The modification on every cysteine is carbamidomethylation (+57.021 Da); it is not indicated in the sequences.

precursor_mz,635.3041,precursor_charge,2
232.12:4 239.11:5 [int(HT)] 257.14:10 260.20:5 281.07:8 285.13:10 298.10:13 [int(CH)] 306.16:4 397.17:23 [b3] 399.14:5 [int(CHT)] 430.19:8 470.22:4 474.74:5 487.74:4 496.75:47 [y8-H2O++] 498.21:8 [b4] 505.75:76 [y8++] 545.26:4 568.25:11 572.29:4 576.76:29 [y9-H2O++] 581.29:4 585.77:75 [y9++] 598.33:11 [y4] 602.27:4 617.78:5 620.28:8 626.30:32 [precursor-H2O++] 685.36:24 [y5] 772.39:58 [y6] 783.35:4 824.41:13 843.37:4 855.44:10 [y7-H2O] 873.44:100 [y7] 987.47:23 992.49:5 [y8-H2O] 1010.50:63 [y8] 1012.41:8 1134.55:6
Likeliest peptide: VCHTSSYLFR
ID confidence: near certain
Next best: none in contention
Chemical formula: C56H84N16O16S; Calculated mass: 1268.5972 Da; Share of listed intensity explained: 78%; Backbone bonds with an ion: 6 of 9; Observed mass: 1268.594 Da

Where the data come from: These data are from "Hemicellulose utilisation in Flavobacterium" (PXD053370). Organism: Flavobacterium sp. F52. Recorded for this sample: strain: DSM2064 (UW101); material: whole cells; medium: minimal A medium with glucose. Proteins were cut into peptides with trypsin. Mass spectrometer used: Orbitrap Fusion.